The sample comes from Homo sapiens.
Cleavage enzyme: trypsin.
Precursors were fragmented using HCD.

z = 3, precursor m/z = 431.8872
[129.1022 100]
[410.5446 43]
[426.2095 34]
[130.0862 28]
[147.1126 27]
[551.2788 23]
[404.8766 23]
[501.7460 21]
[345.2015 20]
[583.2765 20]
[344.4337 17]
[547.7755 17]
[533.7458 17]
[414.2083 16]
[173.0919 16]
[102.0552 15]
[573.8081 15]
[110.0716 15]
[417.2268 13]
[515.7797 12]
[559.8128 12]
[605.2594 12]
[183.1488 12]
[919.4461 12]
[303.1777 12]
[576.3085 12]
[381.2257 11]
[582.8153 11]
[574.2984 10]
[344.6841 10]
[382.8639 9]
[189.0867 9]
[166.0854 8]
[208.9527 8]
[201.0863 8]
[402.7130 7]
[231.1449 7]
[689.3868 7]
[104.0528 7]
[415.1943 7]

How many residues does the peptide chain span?
11 residues.

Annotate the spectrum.
147.1126 = y1, 231.1449 = y4++, 576.3085 = y5, 689.3868 = y6, 345.2015 = y6++, 402.7130 = y7++, 919.4461 = y8, 533.7458 = y9++, 583.2765 = y10++, 605.2594 = b5, 129.1022 = y1-H2O, 130.0862 = y1-NH3, 501.7460 = y9-CH4SO++, 551.2788 = y10-CH4SO++, 426.2095 = parent-NH3+++, 104.0528 = immonium M

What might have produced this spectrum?
KVM[Oxidation]DDLDRASK, firm

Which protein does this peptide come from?
Alanine--tRNA ligase, cytoplasmic (AARS1, P49588), residues 824 to 834.

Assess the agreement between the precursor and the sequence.
The calculated m/z comes out at 431.8871, for an error of +0.2 ppm.

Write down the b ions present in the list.
b5.